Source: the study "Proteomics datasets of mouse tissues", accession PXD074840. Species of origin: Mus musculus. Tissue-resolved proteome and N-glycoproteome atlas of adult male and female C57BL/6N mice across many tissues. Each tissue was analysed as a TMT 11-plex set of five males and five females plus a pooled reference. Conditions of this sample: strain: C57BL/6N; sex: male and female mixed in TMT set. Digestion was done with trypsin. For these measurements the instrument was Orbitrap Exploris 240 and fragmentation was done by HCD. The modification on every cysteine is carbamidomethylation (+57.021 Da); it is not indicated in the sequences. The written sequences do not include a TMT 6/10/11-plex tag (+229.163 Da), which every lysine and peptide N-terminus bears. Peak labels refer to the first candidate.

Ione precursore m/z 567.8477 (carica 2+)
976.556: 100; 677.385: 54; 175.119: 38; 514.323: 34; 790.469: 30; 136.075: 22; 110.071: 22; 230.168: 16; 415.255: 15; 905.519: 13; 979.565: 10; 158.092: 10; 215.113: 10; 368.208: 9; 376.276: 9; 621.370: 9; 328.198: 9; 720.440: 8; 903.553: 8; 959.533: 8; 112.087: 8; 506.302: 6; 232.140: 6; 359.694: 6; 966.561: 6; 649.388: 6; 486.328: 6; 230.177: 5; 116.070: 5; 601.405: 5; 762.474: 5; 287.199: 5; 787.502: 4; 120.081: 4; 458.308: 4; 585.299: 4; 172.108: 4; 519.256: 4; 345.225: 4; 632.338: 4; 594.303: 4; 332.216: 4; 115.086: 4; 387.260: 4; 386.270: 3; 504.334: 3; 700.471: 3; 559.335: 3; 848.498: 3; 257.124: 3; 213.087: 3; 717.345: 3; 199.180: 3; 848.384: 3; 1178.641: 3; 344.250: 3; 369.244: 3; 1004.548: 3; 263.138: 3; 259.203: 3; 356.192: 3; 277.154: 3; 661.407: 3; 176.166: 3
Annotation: 175.119 (y1 +R); 232.140 (y2 +G); 345.225 (y3 +L); 458.308 (y4 +I); 621.370 (y5 +Y); 720.440 (y6 +V); 848.498 (y7 +Q); 415.255 (b2 +GQ); 514.323 (b3 +V); 677.385 (b4 +Y); 790.469 (b5 +I); 903.553 (b6 +L); 158.092 (y1-NH3); 215.113 (y2-NH3); 328.198 (y3-NH3); 387.260 (a2); 486.328 (a3); 649.388 (a4); 762.474 (a5); 559.335 (precursor-NH3++); 263.138 (internal VY); 277.154 (internal YI); 112.087 (imm. R-NH3); 136.075 (imm. Y); 230.168 (cleaved tag)
Assignment: GQVYILGR (high)
Formula: C49[13C]4H88N13[15N]O13; Theoretical neutral mass: 1133.6760 Da; Backbone bonds with an ion: 7 of 7; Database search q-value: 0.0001; Source protein: Argininosuccinate synthase (Ass1, P16460); Taxon: Mus musculus; Order taken from the database: none